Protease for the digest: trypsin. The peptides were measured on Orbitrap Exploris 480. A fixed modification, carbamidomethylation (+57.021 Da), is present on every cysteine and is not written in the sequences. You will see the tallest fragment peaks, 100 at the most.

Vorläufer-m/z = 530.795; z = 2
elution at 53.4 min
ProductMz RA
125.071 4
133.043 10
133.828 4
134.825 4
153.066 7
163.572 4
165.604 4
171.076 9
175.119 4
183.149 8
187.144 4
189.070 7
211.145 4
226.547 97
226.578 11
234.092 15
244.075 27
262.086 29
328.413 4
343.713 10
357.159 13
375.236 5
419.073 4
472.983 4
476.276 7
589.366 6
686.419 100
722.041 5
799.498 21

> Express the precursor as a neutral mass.
1059.575 Da = 2 × (m/z − 1.00728).

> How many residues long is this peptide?
9 residues in total.

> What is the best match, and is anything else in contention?
CTLPLTSIR (prob. 99%)

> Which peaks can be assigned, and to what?
133.04,a1
175.12,y1
183.15,int(LP-CO)
211.15,int(LP)
234.09,a2
244.08,b2-H2O
262.09,b2
343.71,y6++
357.16,b3-H2O
375.24,y3
589.37,y5
686.42,y6
799.50,y7

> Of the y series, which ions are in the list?
y1, y3, y5, y6 and y7.

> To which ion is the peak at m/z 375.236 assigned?
Ion y3 is the peak at m/z 375.236: the last 3 residues (SIR), charge 1+.

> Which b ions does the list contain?
b2.

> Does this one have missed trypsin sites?
No, none.